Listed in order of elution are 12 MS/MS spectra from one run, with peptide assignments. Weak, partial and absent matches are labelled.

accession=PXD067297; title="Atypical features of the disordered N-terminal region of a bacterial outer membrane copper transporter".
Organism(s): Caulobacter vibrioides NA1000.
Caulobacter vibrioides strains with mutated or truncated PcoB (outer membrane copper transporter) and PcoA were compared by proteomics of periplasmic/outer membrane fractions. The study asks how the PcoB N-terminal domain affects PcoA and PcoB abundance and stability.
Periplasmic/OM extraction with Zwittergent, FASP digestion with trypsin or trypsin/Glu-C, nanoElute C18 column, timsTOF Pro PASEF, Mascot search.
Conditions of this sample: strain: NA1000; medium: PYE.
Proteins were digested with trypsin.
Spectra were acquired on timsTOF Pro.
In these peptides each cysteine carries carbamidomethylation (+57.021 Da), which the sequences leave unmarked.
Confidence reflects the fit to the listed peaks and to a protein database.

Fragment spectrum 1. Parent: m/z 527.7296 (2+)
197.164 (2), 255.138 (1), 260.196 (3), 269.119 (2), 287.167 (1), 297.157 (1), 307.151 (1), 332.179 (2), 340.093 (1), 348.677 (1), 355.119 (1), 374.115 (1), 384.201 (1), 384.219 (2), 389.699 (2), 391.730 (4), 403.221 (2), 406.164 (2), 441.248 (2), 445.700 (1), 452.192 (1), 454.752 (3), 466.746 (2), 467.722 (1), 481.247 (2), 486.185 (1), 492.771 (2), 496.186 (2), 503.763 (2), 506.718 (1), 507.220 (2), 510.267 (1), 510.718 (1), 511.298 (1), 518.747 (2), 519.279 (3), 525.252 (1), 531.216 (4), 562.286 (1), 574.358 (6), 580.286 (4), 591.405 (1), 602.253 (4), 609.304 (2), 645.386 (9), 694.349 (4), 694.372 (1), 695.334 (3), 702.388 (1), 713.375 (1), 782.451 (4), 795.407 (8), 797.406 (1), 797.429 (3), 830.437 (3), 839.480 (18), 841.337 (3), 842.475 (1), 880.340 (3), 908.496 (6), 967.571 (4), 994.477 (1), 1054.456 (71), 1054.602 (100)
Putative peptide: GRDSDAYDR - 90%
Intensity explained: 26%
Protein's organism: Caulobacter vibrioides
Order not shown by the fragments: G1-R2, D3-D5, Y7-D8
Labelled peaks:
197.164 2 ?
255.138 1 ?
260.196 3 ?
269.119 2 ?
287.167 1 ?
297.157 1 ?
307.151 1 ?
332.179 2 ?
340.093 1 ?
348.677 1 ?
355.119 1 ?
374.115 1 ?
384.201 1 ?
384.219 2 ?
389.699 2 ?
391.730 4 ?
403.221 2 ?
406.164 2 ?
441.248 2 ?
445.700 1 ?
452.192 1 ?
454.752 3 ?
466.746 2 ?
467.722 1 ?
481.247 2 ?
486.185 1 ?
492.771 2 ?
496.186 2 ?
503.763 2 ?
506.718 1 ?
507.220 2 y4-NH3
510.267 1 ?
510.718 1 ?
511.298 1 ?
518.747 2 ?
519.279 3 ?
525.252 1 ?
531.216 4 b5
562.286 1 ?
574.358 6 ?
580.286 4 ?
591.405 1 ?
602.253 4 b6
609.304 2 ?
645.386 9 ?
694.349 4 ?
694.372 1 ?
695.334 3 ?
702.388 1 ?
713.375 1 ?
782.451 4 ?
795.407 8 ?
797.406 1 ?
797.429 3 ?
830.437 3 ?
839.480 18 ?
841.337 3 y7
842.475 1 ?
880.340 3 b8
908.496 6 ?
967.571 4 ?
994.477 1 ?
1054.456 71 precursor
1054.602 100 ?
Likely also present: SKGHAQSVIK (2+, m/z 527.80): y2 260.196, y5 574.358, y7 782.451, b8 795.407, b9 908.496, y9 967.571

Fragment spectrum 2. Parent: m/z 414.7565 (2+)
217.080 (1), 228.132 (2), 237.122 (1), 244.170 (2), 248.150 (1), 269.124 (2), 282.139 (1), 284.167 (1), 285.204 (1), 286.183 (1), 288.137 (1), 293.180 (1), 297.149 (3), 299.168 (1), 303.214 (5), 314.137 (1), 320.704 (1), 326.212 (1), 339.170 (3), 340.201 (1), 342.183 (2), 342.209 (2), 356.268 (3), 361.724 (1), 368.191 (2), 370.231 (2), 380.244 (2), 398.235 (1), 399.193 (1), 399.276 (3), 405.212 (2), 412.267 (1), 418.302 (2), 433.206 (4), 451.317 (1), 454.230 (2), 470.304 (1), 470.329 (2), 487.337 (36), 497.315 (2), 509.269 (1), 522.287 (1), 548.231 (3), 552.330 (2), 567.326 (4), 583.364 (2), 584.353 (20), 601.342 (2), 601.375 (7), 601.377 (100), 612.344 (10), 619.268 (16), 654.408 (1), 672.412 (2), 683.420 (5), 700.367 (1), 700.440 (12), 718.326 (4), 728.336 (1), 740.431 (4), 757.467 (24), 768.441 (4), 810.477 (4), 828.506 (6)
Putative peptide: AGVNALKR - 99%
Intensity explained: 67%
Protein's organism: Caulobacter vibrioides
Order not shown by the fragments: A5-L6, K7-R8
Labelled peaks:
217.080 1 ?
228.132 2 b3
237.122 1 ?
244.170 2 y4^2+
248.150 1 ?
269.124 2 ?
282.139 1 ?
284.167 1 ?
285.204 1 y2-H2O
286.183 1 y2-NH3
288.137 1 ?
293.180 1 ?
297.149 3 ?
299.168 1 ?
303.214 5 y2
314.137 1 ?
320.704 1 ?
326.212 1 ?
339.170 3 ?
340.201 1 ?
342.183 2 b4
342.209 2 y6-NH3^2+
356.268 3 ?
361.724 1 ?
368.191 2 ?
370.231 2 ?
380.244 2 ?
398.235 1 ?
399.193 1 ?
399.276 3 y3-NH3
405.212 2 ?
412.267 1 ?
418.302 2 ?
433.206 4 ?
451.317 1 ?
454.230 2 ?
470.304 1 y4-NH3
470.329 2 ?
487.337 36 y4
497.315 2 ?
509.269 1 b6-NH3
522.287 1 ?
548.231 3 ?
552.330 2 ?
567.326 4 ?
583.364 2 ?
584.353 20 y5-NH3
601.342 2 ?
601.375 7 ?
601.377 100 y5
612.344 10 ?
619.268 16 ?
654.408 1 ?
672.412 2 ?
683.420 5 y6-NH3
700.367 1 ?
700.440 12 y6
718.326 4 ?
728.336 1 ?
740.431 4 y7-NH3
757.467 24 y7
768.441 4 ?
810.477 4 ?
828.506 6 precursor

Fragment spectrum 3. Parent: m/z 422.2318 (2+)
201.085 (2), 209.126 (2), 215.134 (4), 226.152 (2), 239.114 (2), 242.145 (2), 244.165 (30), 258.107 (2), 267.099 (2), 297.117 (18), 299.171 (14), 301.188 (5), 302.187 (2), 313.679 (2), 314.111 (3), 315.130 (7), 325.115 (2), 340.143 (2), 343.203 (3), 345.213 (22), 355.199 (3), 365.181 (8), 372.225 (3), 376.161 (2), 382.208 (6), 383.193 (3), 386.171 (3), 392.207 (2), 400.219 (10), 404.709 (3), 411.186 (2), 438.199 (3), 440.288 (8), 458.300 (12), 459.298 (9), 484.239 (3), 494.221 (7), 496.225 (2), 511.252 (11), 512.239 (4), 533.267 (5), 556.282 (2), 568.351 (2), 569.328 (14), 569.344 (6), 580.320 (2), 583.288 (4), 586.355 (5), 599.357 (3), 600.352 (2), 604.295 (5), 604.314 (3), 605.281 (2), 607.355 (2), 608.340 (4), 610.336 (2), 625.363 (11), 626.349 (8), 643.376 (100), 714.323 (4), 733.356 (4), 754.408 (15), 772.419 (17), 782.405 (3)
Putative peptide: AEGQLTPK - 99%
Intensity explained: 65%
Protein's organism: Caulobacter vibrioides
Order not shown by the fragments: P7-K8
Labelled peaks:
201.085 2 b2
209.126 2 ?
215.134 4 ?
226.152 2 ?
239.114 2 ?
242.145 2 ?
244.165 30 y2
258.107 2 b3
267.099 2 ?
297.117 18 EGQ-H2O internal
299.171 14 GQL internal
301.188 5 ?
302.187 2 ?
313.679 2 y6-NH3^2+
314.111 3 ?
315.130 7 EGQ internal
325.115 2 ?
340.143 2 ?
343.203 3 ?
345.213 22 y3
355.199 3 ?
365.181 8 ?
372.225 3 ?
376.161 2 ?
382.208 6 ?
383.193 3 ?
386.171 3 ?
392.207 2 ?
400.219 10 GQLT internal
404.709 3 ?
411.186 2 ?
438.199 3 ?
440.288 8 y4-H2O
458.300 12 y4
459.298 9 ?
484.239 3 ?
494.221 7 ?
496.225 2 ?
511.252 11 ?
512.239 4 ?
533.267 5 ?
556.282 2 ?
568.351 2 ?
569.328 14 y5-NH3
569.344 6 ?
580.320 2 ?
583.288 4 ?
586.355 5 y5
599.357 3 ?
600.352 2 ?
604.295 5 ?
604.314 3 ?
605.281 2 ?
607.355 2 ?
608.340 4 ?
610.336 2 ?
625.363 11 y6-H2O
626.349 8 y6-NH3
643.376 100 y6
714.323 4 ?
733.356 4 ?
754.408 15 y7-H2O
772.419 17 y7
782.405 3 ?

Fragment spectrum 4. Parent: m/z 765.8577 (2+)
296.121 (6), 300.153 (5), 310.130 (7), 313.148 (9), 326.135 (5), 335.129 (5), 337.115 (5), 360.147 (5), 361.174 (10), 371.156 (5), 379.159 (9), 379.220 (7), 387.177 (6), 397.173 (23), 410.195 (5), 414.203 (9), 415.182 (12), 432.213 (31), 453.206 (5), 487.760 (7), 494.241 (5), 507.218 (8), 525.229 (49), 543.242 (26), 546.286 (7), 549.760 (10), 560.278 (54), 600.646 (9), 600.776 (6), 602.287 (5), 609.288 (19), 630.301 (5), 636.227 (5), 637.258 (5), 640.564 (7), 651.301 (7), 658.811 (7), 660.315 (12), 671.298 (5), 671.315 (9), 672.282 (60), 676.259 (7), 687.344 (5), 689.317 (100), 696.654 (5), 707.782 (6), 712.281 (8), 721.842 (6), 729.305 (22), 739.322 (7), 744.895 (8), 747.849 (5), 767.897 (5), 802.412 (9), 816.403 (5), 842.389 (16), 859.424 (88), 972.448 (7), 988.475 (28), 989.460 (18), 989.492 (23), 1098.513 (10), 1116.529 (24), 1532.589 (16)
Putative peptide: (pyro)-QTTTQEGIEQADAR - 99%
Intensity explained: 65%
Protein's organism: Caulobacter vibrioides
Order not shown by the fragments: Q1-T3, Q10-R14
Labelled peaks:
296.121 6 b3-H2O
300.153 5 EGI internal
310.130 7 ?
313.148 9 ?
326.135 5 ?
335.129 5 ?
337.115 5 ?
360.147 5 ?
361.174 10 ?
371.156 5 ?
379.159 9 ?
379.220 7 ?
387.177 6 ?
397.173 23 b4-H2O
410.195 5 ?
414.203 9 y4-H2O
415.182 12 b4
432.213 31 ?
453.206 5 ?
487.760 7 ?
494.241 5 ?
507.218 8 ?
525.229 49 b5-H2O
543.242 26 b5
546.286 7 ?
549.760 10 y10-H2O^2+
560.278 54 y5
600.646 9 ?
600.776 6 y11-NH3^2+
602.287 5 ?
609.288 19 y11^2+
630.301 5 ?
636.227 5 ?
637.258 5 ?
640.564 7 ?
651.301 7 y12-NH3^2+
658.811 7 ?
660.315 12 ?
671.298 5 ?
671.315 9 y6-H2O
672.282 60 b6
676.259 7 ?
687.344 5 ?
689.317 100 y6
696.654 5 ?
707.782 6 ?
712.281 8 b7-NH3
721.842 6 ?
729.305 22 b7
739.322 7 ?
744.895 8 ?
747.849 5 ?
767.897 5 ?
802.412 9 y7
816.403 5 ?
842.389 16 b8
859.424 88 y8
972.448 7 ?
988.475 28 y9
989.460 18 ?
989.492 23 ?
1098.513 10 y10-H2O
1116.529 24 y10
1532.589 16 ?

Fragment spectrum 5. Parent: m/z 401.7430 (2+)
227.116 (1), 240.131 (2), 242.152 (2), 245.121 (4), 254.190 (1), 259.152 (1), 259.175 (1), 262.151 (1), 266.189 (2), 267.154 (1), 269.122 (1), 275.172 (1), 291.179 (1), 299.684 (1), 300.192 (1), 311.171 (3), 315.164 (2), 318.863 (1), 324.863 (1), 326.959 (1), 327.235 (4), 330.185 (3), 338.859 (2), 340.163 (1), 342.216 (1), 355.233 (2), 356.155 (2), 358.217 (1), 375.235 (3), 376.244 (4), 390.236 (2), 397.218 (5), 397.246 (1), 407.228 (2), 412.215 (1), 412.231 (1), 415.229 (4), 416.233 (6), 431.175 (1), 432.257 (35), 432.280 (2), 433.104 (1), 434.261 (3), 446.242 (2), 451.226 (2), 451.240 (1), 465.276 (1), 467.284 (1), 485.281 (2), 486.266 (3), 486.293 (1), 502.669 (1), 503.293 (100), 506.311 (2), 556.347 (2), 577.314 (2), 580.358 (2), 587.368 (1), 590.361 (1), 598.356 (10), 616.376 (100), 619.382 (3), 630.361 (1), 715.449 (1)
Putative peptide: SVIAGLSR - 99%
Intensity explained: 72%
Protein's organism: Caulobacter vibrioides
Order not shown by the fragments: S7-R8
Labelled peaks:
227.116 1 ?
240.131 2 ?
242.152 2 IAG internal
245.121 4 y2-NH3
254.190 1 ?
259.152 1 ?
259.175 1 ?
262.151 1 y2
266.189 2 ?
267.154 1 ?
269.122 1 ?
275.172 1 ?
291.179 1 ?
299.684 1 y6-H2O^2+
300.192 1 b3
311.171 3 ?
315.164 2 ?
318.863 1 ?
324.863 1 ?
326.959 1 ?
327.235 4 ?
330.185 3 ?
338.859 2 ?
340.163 1 ?
342.216 1 ?
355.233 2 IAGL internal
356.155 2 ?
358.217 1 ?
375.235 3 y3
376.244 4 ?
390.236 2 ?
397.218 5 ?
397.246 1 ?
407.228 2 ?
412.215 1 ?
412.231 1 ?
415.229 4 y4-NH3
416.233 6 ?
431.175 1 ?
432.257 35 y4
432.280 2 ?
433.104 1 ?
434.261 3 ?
446.242 2 ?
451.226 2 ?
451.240 1 ?
465.276 1 ?
467.284 1 ?
485.281 2 y5-H2O
486.266 3 y5-NH3
486.293 1 ?
502.669 1 ?
503.293 100 y5
506.311 2 ?
556.347 2 ?
577.314 2 ?
580.358 2 ?
587.368 1 ?
590.361 1 ?
598.356 10 ?
616.376 100 y6
619.382 3 ?
630.361 1 ?
715.449 1 y7

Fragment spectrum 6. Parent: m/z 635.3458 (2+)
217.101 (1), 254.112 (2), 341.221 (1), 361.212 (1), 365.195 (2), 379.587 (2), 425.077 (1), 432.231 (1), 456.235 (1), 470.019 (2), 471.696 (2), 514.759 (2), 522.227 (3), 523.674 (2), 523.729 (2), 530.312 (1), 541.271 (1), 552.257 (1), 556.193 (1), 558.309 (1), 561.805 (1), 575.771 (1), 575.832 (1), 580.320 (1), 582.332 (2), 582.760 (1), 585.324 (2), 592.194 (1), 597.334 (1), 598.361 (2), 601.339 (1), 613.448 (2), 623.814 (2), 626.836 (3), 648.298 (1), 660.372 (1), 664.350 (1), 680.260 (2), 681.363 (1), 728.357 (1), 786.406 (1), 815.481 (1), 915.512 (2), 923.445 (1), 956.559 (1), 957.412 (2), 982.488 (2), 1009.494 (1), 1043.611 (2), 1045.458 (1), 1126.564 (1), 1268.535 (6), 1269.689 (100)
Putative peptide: RASPEEVAAALR - 90%
Intensity explained: 58%
Protein's organism: Caulobacter vibrioides
Order not shown by the fragments: R1-E5, E6-A9, L11-R12
Labelled peaks:
217.101 1 ?
254.112 2 ?
341.221 1 ?
361.212 1 ?
365.195 2 ?
379.587 2 ?
425.077 1 ?
432.231 1 ?
456.235 1 b9^2+
470.019 2 ?
471.696 2 ?
514.759 2 ?
522.227 3 ?
523.674 2 ?
523.729 2 ?
530.312 1 ?
541.271 1 b5
552.257 1 ?
556.193 1 ?
558.309 1 ?
561.805 1 ?
575.771 1 ?
575.832 1 ?
580.320 1 ?
582.332 2 ?
582.760 1 ?
585.324 2 ?
592.194 1 ?
597.334 1 ?
598.361 2 ?
601.339 1 ?
613.448 2 ?
623.814 2 ?
626.836 3 precursor-NH3^2+
648.298 1 ?
660.372 1 ?
664.350 1 ?
680.260 2 ?
681.363 1 ?
728.357 1 ?
786.406 1 ?
815.481 1 ?
915.512 2 ?
923.445 1 ?
956.559 1 ?
957.412 2 ?
982.488 2 b10
1009.494 1 ?
1043.611 2 ?
1045.458 1 ?
1126.564 1 ?
1268.535 6 ?
1269.689 100 precursor

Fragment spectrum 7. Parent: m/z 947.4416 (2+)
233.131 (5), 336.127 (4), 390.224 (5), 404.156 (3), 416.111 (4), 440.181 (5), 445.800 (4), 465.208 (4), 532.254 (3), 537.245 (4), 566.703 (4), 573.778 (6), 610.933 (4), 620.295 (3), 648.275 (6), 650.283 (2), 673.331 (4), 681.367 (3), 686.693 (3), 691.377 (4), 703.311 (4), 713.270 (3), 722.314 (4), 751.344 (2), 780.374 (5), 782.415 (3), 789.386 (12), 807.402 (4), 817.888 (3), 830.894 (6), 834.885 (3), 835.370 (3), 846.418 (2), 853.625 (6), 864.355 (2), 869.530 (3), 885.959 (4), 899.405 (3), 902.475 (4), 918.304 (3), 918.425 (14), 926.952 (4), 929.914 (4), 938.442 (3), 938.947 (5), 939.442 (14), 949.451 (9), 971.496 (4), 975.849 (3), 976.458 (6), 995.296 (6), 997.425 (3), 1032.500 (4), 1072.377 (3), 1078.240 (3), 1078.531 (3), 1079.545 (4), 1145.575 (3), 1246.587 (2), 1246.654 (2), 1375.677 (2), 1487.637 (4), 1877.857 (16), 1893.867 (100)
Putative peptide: MIQM(ox)QTNLEVADNSGAR - 75% or M(ox)IQMQTNLEVADNSGAR - 15%
The peaks do not settle the modification site.
Protein's organism: Caulobacter vibrioides
Labelled peaks under the best match:
233.131 5 ?
336.127 4 ?
390.224 5 ?
404.156 3 ?
416.111 4 ?
440.181 5 ?
445.800 4 ?
465.208 4 ?
532.254 3 ?
537.245 4 ?
566.703 4 ?
573.778 6 ?
610.933 4 ?
620.295 3 ?
648.275 6 b5
650.283 2 ?
673.331 4 ?
681.367 3 ?
686.693 3 ?
691.377 4 ?
703.311 4 ?
713.270 3 ?
722.314 4 ?
751.344 2 ?
780.374 5 ?
782.415 3 ?
789.386 12 y8
807.402 4 ?
817.888 3 ?
830.894 6 ?
834.885 3 ?
835.370 3 ?
846.418 2 ?
853.625 6 ?
864.355 2 ?
869.530 3 ?
885.959 4 ?
899.405 3 ?
902.475 4 ?
918.304 3 ?
918.425 14 y9
926.952 4 ?
929.914 4 ?
938.442 3 precursor-H2O^2+
938.947 5 precursor-NH3^2+
939.442 14 ?
949.451 9 ?
971.496 4 ?
975.849 3 ?
976.458 6 b8
995.296 6 ?
997.425 3 ?
1032.500 4 ?
1072.377 3 ?
1078.240 3 ?
1078.531 3 ?
1079.545 4 ?
1145.575 3 y11
1246.587 2 y12
1246.654 2 ?
1375.677 2 ?
1487.637 4 b13-NH3
1877.857 16 ?
1893.867 100 precursor

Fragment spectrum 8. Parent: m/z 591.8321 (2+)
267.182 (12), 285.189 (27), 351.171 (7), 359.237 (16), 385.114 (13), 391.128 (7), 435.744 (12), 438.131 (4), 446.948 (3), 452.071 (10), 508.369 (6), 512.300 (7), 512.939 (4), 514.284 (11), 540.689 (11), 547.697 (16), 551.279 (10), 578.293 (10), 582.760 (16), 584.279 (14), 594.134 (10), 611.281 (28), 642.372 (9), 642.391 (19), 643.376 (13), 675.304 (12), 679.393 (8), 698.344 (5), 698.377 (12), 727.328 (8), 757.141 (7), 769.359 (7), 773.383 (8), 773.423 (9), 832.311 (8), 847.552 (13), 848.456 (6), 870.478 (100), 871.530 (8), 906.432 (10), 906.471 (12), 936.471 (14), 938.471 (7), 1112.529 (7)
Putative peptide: AAGLPMPGVELK - 90%
Intensity explained: 30%
Protein's organism: Caulobacter vibrioides
Order not shown by the fragments: A1-L4, P7-K12
Labelled peaks:
267.182 12 ?
285.189 27 ?
351.171 7 ?
359.237 16 ?
385.114 13 ?
391.128 7 ?
435.744 12 y8^2+
438.131 4 ?
446.948 3 ?
452.071 10 ?
508.369 6 ?
512.300 7 ?
512.939 4 ?
514.284 11 ?
540.689 11 ?
547.697 16 ?
551.279 10 ?
578.293 10 ?
582.760 16 ?
584.279 14 ?
594.134 10 ?
611.281 28 PMPGVE internal
642.372 9 ?
642.391 19 y6
643.376 13 ?
675.304 12 ?
679.393 8 ?
698.344 5 ?
698.377 12 ?
727.328 8 ?
757.141 7 ?
769.359 7 ?
773.383 8 ?
773.423 9 y7
832.311 8 ?
847.552 13 ?
848.456 6 ?
870.478 100 y8
871.530 8 ?
906.432 10 ?
906.471 12 ?
936.471 14 ?
938.471 7 ?
1112.529 7 ?

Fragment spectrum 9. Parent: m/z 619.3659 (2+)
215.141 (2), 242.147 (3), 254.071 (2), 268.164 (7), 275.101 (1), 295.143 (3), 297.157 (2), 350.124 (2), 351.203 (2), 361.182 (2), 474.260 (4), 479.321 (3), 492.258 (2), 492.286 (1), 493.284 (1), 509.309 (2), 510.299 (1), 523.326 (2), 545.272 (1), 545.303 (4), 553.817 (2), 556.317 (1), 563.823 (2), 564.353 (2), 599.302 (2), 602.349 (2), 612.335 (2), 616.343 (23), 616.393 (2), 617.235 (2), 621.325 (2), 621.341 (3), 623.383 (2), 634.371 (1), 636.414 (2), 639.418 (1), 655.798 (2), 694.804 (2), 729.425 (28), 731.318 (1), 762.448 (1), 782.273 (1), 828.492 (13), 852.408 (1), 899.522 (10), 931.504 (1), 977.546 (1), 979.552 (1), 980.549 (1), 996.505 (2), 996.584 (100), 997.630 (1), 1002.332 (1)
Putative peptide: LQPAVLAALEGR - 99%
Intensity explained: 76%
Protein's organism: Caulobacter vibrioides
Order not shown by the fragments: L1-Q2, E10-R12
Labelled peaks:
215.141 2 ?
242.147 3 b2
254.071 2 ?
268.164 7 PAV internal
275.101 1 ?
295.143 3 ?
297.157 2 QPA internal
350.124 2 ?
351.203 2 ?
361.182 2 y3
474.260 4 y4
479.321 3 ?
492.258 2 ?
492.286 1 b5-NH3
493.284 1 ?
509.309 2 b5
510.299 1 ?
523.326 2 PAVLAA internal
545.272 1 ?
545.303 4 y5
553.817 2 y11-H2O^2+
556.317 1 ?
563.823 2 ?
564.353 2 ?
599.302 2 ?
602.349 2 ?
612.335 2 ?
616.343 23 y6
616.393 2 ?
617.235 2 ?
621.325 2 ?
621.341 3 ?
623.383 2 ?
634.371 1 ?
636.414 2 ?
639.418 1 ?
655.798 2 ?
694.804 2 ?
729.425 28 y7
731.318 1 ?
762.448 1 ?
782.273 1 ?
828.492 13 y8
852.408 1 ?
899.522 10 y9
931.504 1 ?
977.546 1 ?
979.552 1 y10-NH3
980.549 1 y10-NH3 iso1
996.505 2 ?
996.584 100 y10
997.630 1 ?
1002.332 1 ?

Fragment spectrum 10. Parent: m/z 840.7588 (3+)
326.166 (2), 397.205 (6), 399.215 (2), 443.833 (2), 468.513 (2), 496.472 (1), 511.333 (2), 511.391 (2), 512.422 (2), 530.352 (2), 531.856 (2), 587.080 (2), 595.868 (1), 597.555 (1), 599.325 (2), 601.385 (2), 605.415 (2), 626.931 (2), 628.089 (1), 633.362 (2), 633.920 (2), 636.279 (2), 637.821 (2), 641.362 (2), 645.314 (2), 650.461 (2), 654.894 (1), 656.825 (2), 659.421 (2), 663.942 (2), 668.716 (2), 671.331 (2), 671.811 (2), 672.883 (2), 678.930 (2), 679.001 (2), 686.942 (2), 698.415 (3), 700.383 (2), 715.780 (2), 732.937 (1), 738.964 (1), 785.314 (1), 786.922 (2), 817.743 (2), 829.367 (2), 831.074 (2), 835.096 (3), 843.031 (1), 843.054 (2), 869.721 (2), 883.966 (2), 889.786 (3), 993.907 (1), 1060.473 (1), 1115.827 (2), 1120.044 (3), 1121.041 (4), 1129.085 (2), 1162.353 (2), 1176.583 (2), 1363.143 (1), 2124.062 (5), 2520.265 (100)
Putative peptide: APIDPENPNWPTTLKDDLVAEGK - 60%
Labelled peaks:
326.166 2 ?
397.205 6 b4
399.215 2 ?
443.833 2 ?
468.513 2 ?
496.472 1 ?
511.333 2 ?
511.391 2 ?
512.422 2 ?
530.352 2 ?
531.856 2 ?
587.080 2 ?
595.868 1 ?
597.555 1 ?
599.325 2 ?
601.385 2 ?
605.415 2 ?
626.931 2 ?
628.089 1 ?
633.362 2 ?
633.920 2 ?
636.279 2 ?
637.821 2 ?
641.362 2 ?
645.314 2 ?
650.461 2 ?
654.894 1 ?
656.825 2 ?
659.421 2 ?
663.942 2 ?
668.716 2 ?
671.331 2 ?
671.811 2 ?
672.883 2 ?
678.930 2 ?
679.001 2 ?
686.942 2 ?
698.415 3 ?
700.383 2 ?
715.780 2 ?
732.937 1 ?
738.964 1 ?
785.314 1 ?
786.922 2 y14^2+
817.743 2 ?
829.367 2 ?
831.074 2 ?
835.096 3 precursor-NH3^3+
843.031 1 ?
843.054 2 ?
869.721 2 ?
883.966 2 y16-NH3^2+
889.786 3 ?
993.907 1 ?
1060.473 1 ?
1115.827 2 ?
1120.044 3 y20^2+
1121.041 4 ?
1129.085 2 ?
1162.353 2 ?
1176.583 2 y21^2+
1363.143 1 ?
2124.062 5 y19
2520.265 100 precursor

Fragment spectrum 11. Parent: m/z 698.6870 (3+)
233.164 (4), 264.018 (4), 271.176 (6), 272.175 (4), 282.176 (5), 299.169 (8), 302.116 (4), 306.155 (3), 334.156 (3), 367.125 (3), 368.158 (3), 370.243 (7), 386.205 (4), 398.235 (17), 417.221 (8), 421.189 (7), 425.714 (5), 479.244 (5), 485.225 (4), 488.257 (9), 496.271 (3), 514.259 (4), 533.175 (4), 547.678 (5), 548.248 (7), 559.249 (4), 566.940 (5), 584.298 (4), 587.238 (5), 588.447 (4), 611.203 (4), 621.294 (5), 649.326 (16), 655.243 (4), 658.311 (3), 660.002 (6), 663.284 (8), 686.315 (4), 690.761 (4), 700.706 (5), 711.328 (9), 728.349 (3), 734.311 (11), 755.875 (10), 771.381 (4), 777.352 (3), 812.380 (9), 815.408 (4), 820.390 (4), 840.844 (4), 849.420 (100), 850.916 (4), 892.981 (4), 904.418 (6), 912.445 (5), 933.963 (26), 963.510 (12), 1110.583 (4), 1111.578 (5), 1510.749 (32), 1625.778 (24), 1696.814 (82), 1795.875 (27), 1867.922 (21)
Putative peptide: AGVAVADVDWFIPHQANQR - 99%
Intensity explained: 47%
Protein's organism: Caulobacter vibrioides
Order not shown by the fragments: A1-V3, V8-W10, P13-Q15, N17-R19
Labelled peaks:
233.164 4 ?
264.018 4 ?
271.176 6 a4
272.175 4 ?
282.176 5 ?
299.169 8 b4
302.116 4 ?
306.155 3 ?
334.156 3 WF internal
367.125 3 ?
368.158 3 ?
370.243 7 a5
386.205 4 ?
398.235 17 b5
417.221 8 y3
421.189 7 ?
425.714 5 y7^2+
479.244 5 ?
485.225 4 ?
488.257 9 y4
496.271 3 ?
514.259 4 ?
533.175 4 ?
547.678 5 ?
548.248 7 VDWF internal
559.249 4 ?
566.940 5 ?
584.298 4 b7
587.238 5 ?
588.447 4 ?
611.203 4 ?
621.294 5 ?
649.326 16 ?
655.243 4 ?
658.311 3 ?
660.002 6 ?
663.284 8 ?
686.315 4 ?
690.761 4 ?
700.706 5 ?
711.328 9 ?
728.349 3 ?
734.311 11 ?
755.875 10 y12^2+
771.381 4 ?
777.352 3 ?
812.380 9 ?
815.408 4 ?
820.390 4 ?
840.844 4 ?
849.420 100 ?
850.916 4 ?
892.981 4 ?
904.418 6 ?
912.445 5 ?
933.963 26 y16^2+
963.510 12 y8
1110.583 4 y9
1111.578 5 y9 iso1
1510.749 32 y12
1625.778 24 y13
1696.814 82 y14
1795.875 27 y15
1867.922 21 ?

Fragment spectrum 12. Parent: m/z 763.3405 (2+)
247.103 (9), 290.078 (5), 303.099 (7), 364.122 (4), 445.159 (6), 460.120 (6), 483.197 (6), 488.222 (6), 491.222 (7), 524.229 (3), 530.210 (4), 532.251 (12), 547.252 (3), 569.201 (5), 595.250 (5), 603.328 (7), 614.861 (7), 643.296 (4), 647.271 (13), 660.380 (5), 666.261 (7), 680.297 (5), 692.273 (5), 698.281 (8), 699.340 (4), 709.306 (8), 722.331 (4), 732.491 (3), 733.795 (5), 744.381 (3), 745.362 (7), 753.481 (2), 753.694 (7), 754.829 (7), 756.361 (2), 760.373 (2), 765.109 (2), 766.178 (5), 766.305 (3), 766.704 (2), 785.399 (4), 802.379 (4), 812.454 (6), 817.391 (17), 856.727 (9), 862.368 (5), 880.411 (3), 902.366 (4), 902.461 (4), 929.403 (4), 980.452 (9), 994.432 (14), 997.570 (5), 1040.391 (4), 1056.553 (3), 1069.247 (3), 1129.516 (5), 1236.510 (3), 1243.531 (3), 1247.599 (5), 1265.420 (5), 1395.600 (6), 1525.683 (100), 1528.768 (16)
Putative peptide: WPDFYGIDMPER - 90%
Intensity explained: 41%
Protein's organism: Caulobacter vibrioides
Order not shown by the fragments: W1-F4, M9-R12
Labelled peaks:
247.103 9 ?
290.078 5 ?
303.099 7 ?
364.122 4 ?
445.159 6 ?
460.120 6 ?
483.197 6 ?
488.222 6 ?
491.222 7 ?
524.229 3 ?
530.210 4 ?
532.251 12 y4
547.252 3 ?
569.201 5 ?
595.250 5 ?
603.328 7 ?
614.861 7 ?
643.296 4 ?
647.271 13 y5
660.380 5 ?
666.261 7 ?
680.297 5 ?
692.273 5 ?
698.281 8 ?
699.340 4 ?
709.306 8 b5
722.331 4 ?
732.491 3 ?
733.795 5 ?
744.381 3 ?
745.362 7 ?
753.481 2 ?
753.694 7 ?
754.829 7 precursor-NH3^2+
756.361 2 ?
760.373 2 y6
765.109 2 ?
766.178 5 ?
766.305 3 b6
766.704 2 ?
785.399 4 ?
802.379 4 ?
812.454 6 ?
817.391 17 y7
856.727 9 ?
862.368 5 ?
880.411 3 ?
902.366 4 ?
902.461 4 ?
929.403 4 ?
980.452 9 y8
994.432 14 b8
997.570 5 ?
1040.391 4 ?
1056.553 3 ?
1069.247 3 ?
1129.516 5 ?
1236.510 3 ?
1243.531 3 ?
1247.599 5 ?
1265.420 5 ?
1395.600 6 ?
1525.683 100 precursor
1528.768 16 ?